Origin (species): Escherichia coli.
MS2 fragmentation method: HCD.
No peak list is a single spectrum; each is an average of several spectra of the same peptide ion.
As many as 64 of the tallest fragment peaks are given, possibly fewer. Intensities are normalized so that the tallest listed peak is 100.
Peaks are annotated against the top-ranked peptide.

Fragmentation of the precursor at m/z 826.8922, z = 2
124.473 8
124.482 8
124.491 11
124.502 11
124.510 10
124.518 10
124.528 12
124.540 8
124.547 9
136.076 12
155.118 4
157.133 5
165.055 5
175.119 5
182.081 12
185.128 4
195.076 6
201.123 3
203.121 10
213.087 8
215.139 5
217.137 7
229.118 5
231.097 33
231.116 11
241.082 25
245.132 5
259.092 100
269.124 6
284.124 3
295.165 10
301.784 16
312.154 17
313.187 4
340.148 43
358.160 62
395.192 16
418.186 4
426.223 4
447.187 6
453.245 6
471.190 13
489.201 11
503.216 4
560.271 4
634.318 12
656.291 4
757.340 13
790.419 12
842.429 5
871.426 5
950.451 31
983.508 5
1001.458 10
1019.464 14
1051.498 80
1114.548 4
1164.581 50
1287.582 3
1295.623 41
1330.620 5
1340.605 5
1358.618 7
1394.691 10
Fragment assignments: 182.081 (y1); 295.165 (y2); 634.318 (y6); 790.419 (y7); 950.451 (y8); 1051.498 (y9); 1164.581 (y10); 1295.623 (y11); 1394.691 (y12); 259.092 (b2); 358.160 (b3); 489.201 (b4); 1019.464 (b8); 1287.582 (b11); 1358.618 (b12); 241.082 (b2-H2O); 340.148 (b3-H2O); 471.190 (b4-H2O); 1001.458 (b8-H2O); 1340.605 (b12-H2O); 231.097 (a2); 1330.620 (a12); 157.133 (int AL-CO); 185.128 (int AL); 201.123 (int EV-CO); 203.121 (int VM-CO); 215.139 (int LT); 217.137 (int ML-CO); 229.118 (int EV); 231.116 (int VM); 245.132 (int ML); 269.124 (int PGN); 418.186 (int TC[+57.0215]R); 453.245 (int PGNAL); 136.076 (imm(Y))
Proposed peptide: EEVMLTC[+57.0215]RPGNALY (very strong)
Chemical formula: C70H113N19O23S2
Explained intensity: 75%
Bond coverage: 10 of 13
Protein's organism: Escherichia coli